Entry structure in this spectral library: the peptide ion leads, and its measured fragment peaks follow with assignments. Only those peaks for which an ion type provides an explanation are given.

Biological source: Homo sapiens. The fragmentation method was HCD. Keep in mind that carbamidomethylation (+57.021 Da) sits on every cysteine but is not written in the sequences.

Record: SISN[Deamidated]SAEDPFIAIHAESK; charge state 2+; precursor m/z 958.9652
110.072, 5% [immonium H]
120.081, 8% [immonium F]
129.102, 14% [y1-H2O]
130.086, 6% [y1-NH3]
147.113, 13% [y1]
159.076, 5% [internal SA]
173.128, 70% [a2]
201.087, 5% [internal AE]
201.123, 38% [b2]
203.066, 6% [internal SN[Deamidated]]
234.145, 17% [y2]
272.088, 5% [internal SN[Deamidated]S-H2O]
288.155, 9% [b3]
290.099, 10% [internal SN[Deamidated]S]
316.113, 4% [internal AED]
363.187, 7% [y3]
403.146, 7% [internal N[Deamidated]SAE]
434.225, 18% [y4]
472.203, 5% [b5-H2O]
553.271, 4% [y5-H2O]
556.808, 7% [y10++]
571.284, 48% [y5]
684.368, 19% [y6]
714.358, 5% [y13++]
755.405, 41% [y7]
757.878, 14% [y14++]
805.318, 7% [b8]
815.388, 9% [y15++]
858.908, 33% [y16++]
868.488, 11% [y8]
950.454, 5% [parent-NH3++]
1015.557, 6% [y9]
1112.610, 100% [y10]
1227.638, 34% [y11]
1356.681, 19% [y12]
1427.717, 20% [y13]
1514.743, 5% [y14]
1515.754, 6% [y14 13C]
1629.771, 8% [y15]
1716.807, 12% [y16]
Conf.: 99%

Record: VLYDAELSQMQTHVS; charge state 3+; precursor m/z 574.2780
101.071, 24% [immonium Q]
102.055, 19% [immonium E]
104.053, 21% [immonium M]
110.072, 32% [immonium H]
136.076, 63% [immonium Y]
159.076, 8% [internal DA-CO]
173.128, 8% [internal LS-CO]
185.165, 100% [a2]
187.071, 15% [internal DA]
201.087, 17% [internal AE]
201.123, 13% [internal LS]
213.160, 45% [b2]
215.139, 12% [internal EL-CO]
216.098, 19% [internal SQ]
237.134, 19% [internal HV]
239.114, 24% [internal TH]
243.134, 10% [internal EL]
251.103, 12% [internal YD-CO]
279.097, 36% [internal YD]
314.171, 8% [internal AEL]
316.114, 24% [internal DAE]
338.182, 16% [internal THV]
342.178, 30% [y3]
350.133, 22% [internal YDA]
367.173, 10% [internal QTH]
392.182, 12% [internal LYD]
406.689, 7% [y7-H2O++]
429.197, 11% [internal DAEL]
443.225, 30% [y4]
463.218, 8% [internal LYDA]
466.240, 7% [internal QTHV]
479.177, 21% [internal YDAE]
491.250, 7% [b4]
498.215, 14% [internal MQTH]
553.274, 12% [y5-H2O]
554.256, 12% [y5-NH3]
562.288, 11% [b5]
571.284, 23% [y5]
691.329, 32% [b6]
702.323, 44% [y6]
804.414, 7% [b7]
812.374, 16% [y7-H2O]
813.360, 16% [y7-NH3]
830.382, 12% [y7]
899.401, 7% [y8-H2O]
900.391, 8% [y8-NH3]
917.415, 33% [y8]
1030.504, 9% [y9]
Conf.: 99%